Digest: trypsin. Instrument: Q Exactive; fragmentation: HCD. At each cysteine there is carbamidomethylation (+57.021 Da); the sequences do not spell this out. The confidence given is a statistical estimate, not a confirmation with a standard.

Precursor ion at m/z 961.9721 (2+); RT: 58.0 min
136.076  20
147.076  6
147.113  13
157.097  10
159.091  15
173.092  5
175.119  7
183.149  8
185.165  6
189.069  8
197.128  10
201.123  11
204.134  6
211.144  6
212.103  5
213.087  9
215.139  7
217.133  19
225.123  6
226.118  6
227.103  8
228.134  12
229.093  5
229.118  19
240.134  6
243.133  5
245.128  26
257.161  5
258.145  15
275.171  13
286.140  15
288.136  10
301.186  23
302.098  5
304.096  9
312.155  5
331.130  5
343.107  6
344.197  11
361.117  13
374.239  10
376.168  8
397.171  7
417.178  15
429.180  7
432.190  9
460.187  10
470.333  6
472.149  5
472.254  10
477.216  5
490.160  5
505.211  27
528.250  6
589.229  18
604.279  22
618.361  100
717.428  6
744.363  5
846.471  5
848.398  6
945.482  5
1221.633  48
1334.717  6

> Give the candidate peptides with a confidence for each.
- GDMGVEIPFMEVPFVQK (very strong, 99%)

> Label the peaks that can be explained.
147.113 y1; 275.171 y2; 374.239 y3; 618.361 y5; 717.428 y6; 846.471 y7; 1221.633 y10; 1334.717 y11; 304.096 b3; 361.117 b4; 460.187 b5; 589.229 b6; 257.161 y2-H2O; 258.145 y2-NH3; 343.107 b4-H2O; 432.190 a5; 286.140 internal GVE; 288.136 internal MGV; 344.197 internal VPF; 376.168 internal PFM; 417.178 internal MGVE; 472.254 internal PFVQ; 505.211 internal PFME; 604.279 internal PFMEV

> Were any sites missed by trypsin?
Missed sites: 0.